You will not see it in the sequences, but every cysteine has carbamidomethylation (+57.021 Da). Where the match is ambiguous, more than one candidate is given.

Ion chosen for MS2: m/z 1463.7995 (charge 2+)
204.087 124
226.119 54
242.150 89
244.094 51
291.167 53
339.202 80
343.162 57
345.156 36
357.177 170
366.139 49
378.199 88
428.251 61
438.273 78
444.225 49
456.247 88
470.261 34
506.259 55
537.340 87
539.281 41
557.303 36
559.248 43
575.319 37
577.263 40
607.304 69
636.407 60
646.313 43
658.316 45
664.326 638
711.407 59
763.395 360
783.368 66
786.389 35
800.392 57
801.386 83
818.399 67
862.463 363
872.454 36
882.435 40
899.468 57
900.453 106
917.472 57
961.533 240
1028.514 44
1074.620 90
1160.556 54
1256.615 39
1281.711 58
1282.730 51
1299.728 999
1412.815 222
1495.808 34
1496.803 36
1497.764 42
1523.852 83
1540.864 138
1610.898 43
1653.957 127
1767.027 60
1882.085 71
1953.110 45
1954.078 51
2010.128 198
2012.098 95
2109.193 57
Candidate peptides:
1. LQDVFNTVGADIIQLPQIVVVGTQSSGK (prob. 0.99)
Modified residues: none
Formula: C130H216N34O42
Calculated mass: 2925.5811 Da
Error: +1.1 ppm
Matched intensity: 83%
Peak labels:
- internal PQ, 226.119
- b2, 242.150
- internal QD, 244.094
- y3, 291.167
- internal QLP, 339.202
- internal QDV, 343.162
- b3, 357.177
- y4, 378.199
- a4, 428.251
- internal PQIV, 438.273
- b4, 456.247
- internal DIIQ, 470.261
- y5, 506.259
- internal PQIVV, 537.340
- y6, 607.304
- internal PQIVVV, 636.407
- y7-H2O, 646.313
- y7, 664.326
- y8, 763.395
- b7-H2O, 800.392
- b7-NH3, 801.386
- b7, 818.399
- y9, 862.463
- b8-H2O, 899.468
- b8-NH3, 900.453
- b8, 917.472
- y10, 961.533
- b10-NH3, 1028.514
- y11, 1074.620
- b11, 1160.556
- b12-NH3, 1256.615
- y13-H2O, 1281.711
- y13, 1299.728
- y14, 1412.815
- b14-NH3, 1497.764
- y15-NH3, 1523.852
- y15, 1540.864
- y16, 1653.957
- y17, 1767.027
- y19, 1953.110
- y20, 2010.128
- y21, 2109.193

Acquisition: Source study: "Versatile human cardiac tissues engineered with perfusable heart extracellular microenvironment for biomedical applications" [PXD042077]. The sample comes from Sus scrofa domesticus. Experimental condition: material: decellularized heart extracellular matrix hydrogel. Cleavage enzyme: trypsin. Fragmentation: HCD; instrument: Q Exactive HF.